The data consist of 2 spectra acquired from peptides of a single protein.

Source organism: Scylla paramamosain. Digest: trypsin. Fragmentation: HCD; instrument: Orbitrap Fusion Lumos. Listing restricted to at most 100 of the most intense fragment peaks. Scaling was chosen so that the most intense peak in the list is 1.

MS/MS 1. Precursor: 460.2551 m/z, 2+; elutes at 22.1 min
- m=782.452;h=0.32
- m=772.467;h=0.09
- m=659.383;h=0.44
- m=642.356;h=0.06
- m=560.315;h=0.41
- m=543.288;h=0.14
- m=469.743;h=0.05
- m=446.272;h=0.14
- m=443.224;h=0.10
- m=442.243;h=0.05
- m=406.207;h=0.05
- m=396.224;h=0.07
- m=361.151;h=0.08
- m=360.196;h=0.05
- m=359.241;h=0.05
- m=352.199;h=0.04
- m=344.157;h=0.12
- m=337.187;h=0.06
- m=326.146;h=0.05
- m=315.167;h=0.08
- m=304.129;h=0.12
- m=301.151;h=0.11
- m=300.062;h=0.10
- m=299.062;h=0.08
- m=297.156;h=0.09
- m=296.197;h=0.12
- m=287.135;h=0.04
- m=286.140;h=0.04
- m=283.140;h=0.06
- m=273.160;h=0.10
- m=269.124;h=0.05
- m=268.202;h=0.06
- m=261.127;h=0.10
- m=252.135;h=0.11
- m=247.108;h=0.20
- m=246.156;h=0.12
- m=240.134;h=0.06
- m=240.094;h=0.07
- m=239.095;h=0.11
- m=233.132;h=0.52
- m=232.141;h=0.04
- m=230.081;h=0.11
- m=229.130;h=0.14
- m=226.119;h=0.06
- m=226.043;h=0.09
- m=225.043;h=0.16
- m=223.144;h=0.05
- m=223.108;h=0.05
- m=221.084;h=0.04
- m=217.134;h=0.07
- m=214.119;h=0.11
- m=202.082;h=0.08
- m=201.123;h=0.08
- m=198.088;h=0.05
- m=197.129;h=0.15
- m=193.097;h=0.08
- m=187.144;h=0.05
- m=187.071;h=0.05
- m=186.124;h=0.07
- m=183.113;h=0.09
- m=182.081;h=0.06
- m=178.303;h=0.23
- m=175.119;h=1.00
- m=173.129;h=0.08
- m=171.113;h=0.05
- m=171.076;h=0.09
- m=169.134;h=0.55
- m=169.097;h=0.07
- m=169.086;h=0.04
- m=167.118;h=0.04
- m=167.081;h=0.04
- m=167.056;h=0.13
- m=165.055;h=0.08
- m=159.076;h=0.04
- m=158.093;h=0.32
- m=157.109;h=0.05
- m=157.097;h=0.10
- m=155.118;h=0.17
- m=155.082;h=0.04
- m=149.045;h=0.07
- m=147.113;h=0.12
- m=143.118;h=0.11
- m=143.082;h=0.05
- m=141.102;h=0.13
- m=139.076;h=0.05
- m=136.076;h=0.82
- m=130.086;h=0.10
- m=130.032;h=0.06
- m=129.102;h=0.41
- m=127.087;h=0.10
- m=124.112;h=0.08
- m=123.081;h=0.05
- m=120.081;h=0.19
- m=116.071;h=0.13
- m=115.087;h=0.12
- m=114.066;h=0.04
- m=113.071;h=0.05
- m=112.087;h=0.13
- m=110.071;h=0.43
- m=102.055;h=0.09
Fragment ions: 175.119: y1 | 246.156: y2 | 359.241: y3 | 446.272: y4 | 560.315: y5 | 659.383: y6 | 772.467: y7 | 261.127: b2 | 360.196: b3 | 157.109: y1-H2O | 158.093: y1-NH3 | 229.130: y2-NH3 | 543.288: y5-NH3 | 642.356: y6-NH3 | 197.129: b2-CH4SO | 296.197: b3-CH4SO | 233.132: a2 | 283.140: int VNS-H2O | 297.156: int NSL-H2O | 301.151: int VNS | 315.167: int NSL | 112.087: imm R-NH3
Best candidate: M(ox)LVNSLAR
Estimated probability: 99%

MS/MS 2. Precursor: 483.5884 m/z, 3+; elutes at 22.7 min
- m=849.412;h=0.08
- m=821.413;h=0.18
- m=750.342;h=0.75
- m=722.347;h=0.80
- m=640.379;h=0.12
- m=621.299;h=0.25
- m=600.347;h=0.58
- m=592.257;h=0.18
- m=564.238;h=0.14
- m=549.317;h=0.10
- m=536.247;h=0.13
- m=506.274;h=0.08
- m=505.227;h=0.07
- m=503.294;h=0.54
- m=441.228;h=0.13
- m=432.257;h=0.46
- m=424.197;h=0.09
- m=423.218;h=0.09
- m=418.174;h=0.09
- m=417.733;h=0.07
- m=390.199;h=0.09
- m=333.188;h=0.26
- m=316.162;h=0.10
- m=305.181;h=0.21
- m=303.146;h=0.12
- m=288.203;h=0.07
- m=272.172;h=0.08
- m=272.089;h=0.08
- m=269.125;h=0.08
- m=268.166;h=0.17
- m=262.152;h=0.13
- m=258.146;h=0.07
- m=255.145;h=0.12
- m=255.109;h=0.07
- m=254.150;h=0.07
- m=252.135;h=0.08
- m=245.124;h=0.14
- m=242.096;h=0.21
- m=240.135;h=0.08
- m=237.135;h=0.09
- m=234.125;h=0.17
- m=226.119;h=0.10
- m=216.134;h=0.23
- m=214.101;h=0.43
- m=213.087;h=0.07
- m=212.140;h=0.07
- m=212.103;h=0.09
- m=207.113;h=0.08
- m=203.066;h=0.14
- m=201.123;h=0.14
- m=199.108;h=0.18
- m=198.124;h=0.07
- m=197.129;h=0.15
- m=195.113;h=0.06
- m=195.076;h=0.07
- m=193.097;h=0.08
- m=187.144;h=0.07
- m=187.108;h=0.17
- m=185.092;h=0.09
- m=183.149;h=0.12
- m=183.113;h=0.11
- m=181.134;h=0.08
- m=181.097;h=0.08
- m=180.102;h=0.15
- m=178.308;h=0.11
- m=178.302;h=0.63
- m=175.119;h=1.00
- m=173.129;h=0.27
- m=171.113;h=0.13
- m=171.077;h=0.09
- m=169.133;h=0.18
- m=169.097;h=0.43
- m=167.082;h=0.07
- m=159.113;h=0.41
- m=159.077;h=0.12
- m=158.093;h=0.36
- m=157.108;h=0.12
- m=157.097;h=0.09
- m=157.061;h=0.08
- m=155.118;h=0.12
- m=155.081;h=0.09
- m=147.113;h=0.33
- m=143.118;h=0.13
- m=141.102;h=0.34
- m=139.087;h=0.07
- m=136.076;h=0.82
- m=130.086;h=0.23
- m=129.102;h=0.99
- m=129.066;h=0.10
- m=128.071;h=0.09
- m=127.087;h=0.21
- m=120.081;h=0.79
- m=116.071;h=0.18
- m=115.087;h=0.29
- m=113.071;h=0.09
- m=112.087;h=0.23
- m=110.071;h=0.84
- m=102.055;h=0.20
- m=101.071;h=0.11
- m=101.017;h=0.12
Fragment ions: 175.119: y1 | 262.152: y2 | 333.188: y3 | 432.257: y4 | 503.294: y5 | 600.347: y6 | 187.108: b2 | 506.274: b4 | 621.299: b5 | 750.342: b6 | 849.412: b7 | 157.108: y1-H2O | 158.093: y1-NH3 | 245.124: y2-NH3 | 316.162: y3-NH3 | 169.097: b2-H2O | 159.113: a2 | 722.347: a6 | 821.413: a7 | 240.135: int VAS-H2O | 258.146: int VAS | 268.166: int VPA | 564.238: int YRDE | 102.055: imm E | 112.087: imm R-NH3 | 136.076: imm Y
Best candidate: SVYRDEVPAVASR
Estimated probability: 99%

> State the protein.
Sema domain-containing protein (O3P69_020211, A0AAW0TL19).